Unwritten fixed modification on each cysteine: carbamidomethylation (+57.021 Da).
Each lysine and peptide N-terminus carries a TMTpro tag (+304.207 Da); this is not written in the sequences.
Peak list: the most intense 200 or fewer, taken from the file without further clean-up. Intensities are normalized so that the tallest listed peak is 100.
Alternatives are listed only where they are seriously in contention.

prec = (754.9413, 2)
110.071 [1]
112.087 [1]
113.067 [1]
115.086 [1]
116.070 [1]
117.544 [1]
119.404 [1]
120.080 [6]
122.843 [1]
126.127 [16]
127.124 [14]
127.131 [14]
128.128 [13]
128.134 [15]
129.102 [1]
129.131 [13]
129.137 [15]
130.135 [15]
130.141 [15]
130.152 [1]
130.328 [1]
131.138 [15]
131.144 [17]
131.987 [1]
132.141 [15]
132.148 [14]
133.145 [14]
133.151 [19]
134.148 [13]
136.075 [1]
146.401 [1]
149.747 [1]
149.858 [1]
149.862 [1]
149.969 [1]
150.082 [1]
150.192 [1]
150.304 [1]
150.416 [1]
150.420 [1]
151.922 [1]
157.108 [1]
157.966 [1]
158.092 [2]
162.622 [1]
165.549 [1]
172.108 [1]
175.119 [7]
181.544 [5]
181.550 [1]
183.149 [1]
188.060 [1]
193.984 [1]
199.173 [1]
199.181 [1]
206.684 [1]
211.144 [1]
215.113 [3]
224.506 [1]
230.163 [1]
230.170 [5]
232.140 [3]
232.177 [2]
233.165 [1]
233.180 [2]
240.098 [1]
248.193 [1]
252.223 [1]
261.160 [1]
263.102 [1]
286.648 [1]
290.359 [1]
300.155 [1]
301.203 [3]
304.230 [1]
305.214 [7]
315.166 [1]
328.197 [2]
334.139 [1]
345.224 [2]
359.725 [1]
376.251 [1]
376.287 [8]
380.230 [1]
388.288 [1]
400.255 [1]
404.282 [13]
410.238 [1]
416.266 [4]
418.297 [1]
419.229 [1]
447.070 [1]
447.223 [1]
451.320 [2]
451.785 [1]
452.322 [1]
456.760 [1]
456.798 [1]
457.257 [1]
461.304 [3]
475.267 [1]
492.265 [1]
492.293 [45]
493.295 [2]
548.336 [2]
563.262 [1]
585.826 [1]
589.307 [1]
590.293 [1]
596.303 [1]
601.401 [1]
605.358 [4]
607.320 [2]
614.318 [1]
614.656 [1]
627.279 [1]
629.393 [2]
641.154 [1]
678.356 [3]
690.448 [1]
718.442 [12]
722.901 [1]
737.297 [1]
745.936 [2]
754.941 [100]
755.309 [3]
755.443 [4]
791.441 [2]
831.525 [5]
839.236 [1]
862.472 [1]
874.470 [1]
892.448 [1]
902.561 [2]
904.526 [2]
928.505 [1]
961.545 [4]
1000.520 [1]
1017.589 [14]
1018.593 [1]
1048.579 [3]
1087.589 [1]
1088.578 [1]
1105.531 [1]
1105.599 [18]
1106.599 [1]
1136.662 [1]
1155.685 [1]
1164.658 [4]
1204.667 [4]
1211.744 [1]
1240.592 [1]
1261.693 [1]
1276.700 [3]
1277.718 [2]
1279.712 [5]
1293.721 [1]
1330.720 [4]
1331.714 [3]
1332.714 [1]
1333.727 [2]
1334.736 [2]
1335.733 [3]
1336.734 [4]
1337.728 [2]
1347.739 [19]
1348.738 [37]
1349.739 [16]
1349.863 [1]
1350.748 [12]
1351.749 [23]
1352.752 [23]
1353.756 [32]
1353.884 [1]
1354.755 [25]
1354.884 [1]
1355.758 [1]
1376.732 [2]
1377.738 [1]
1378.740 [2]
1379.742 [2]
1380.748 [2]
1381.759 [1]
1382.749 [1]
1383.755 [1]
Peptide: VGSGLLADFLGR
Reliability: very high
Monoisotopic mass: 1507.8683 Da
Mass error: -0.2 ppm
Share of listed intensity explained: 63%
Bond coverage: 11 of 11
Protein: Transcription factor Gibbin (Ahdc1, Q6PAL7)
Position in protein: 1474-1485
Organism: Mus musculus
Fragment matches: [(112.087, "imm(R-17)"), (120.080, "imm(F)"), (126.127, "tag reporter"), (127.124, "tag reporter"), (127.131, "tag reporter"), (128.128, "tag reporter"), (128.134, "tag reporter"), (129.131, "tag reporter"), (129.137, "tag reporter"), (130.135, "tag reporter"), (130.141, "tag reporter"), (131.138, "tag reporter"), (131.144, "tag reporter"), (132.141, "tag reporter"), (132.148, "tag reporter"), (133.145, "tag reporter"), (133.151, "tag reporter"), (134.148, "tag reporter"), (157.108, "y1-18"), (158.092, "y1-17"), (175.119, "y1"), (215.113, "y2-17"), (232.140, "y2"), (233.165, "FL-28 internal"), (261.160, "FL internal"), (263.102, "DF internal"), (300.155, "LAD internal"), (305.214, "whole tag"), (315.166, "GSGL internal"), (328.197, "y3-17"), (334.139, "ADF internal"), (345.224, "y3"), (376.287, "a1"), (404.282, "b1"), (447.223, "LADF internal"), (461.304, "b2"), (475.267, "y4-17"), (492.293, "y4"), (493.295, "y4+i"), (548.336, "b3"), (589.307, "y5-18"), (590.293, "y5-17"), (605.358, "b4"), (607.320, "y5"), (678.356, "y6"), (690.448, "a5"), (718.442, "b5"), (745.936, "prec-18^2"), (754.941, "prec^2"), (755.443, "prec^2+i"), (791.441, "y7"), (831.525, "b6"), (902.561, "b7"), (904.526, "y8"), (961.545, "y9"), (1017.589, "b8"), (1018.593, "b8+i"), (1048.579, "y10"), (1087.589, "y11-18"), (1088.578, "y11-17"), (1105.599, "y11"), (1106.599, "y11+i"), (1136.662, "a9"), (1164.658, "b9")]

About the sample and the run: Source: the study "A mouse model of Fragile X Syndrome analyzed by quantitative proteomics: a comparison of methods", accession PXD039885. Sample source (organism): Mus musculus. Sample details: material: cerebellum; tmt mix: wild type and Fmr1 knockout. The enzyme used for digestion was trypsin. These are HCD spectra acquired on Orbitrap Eclipse.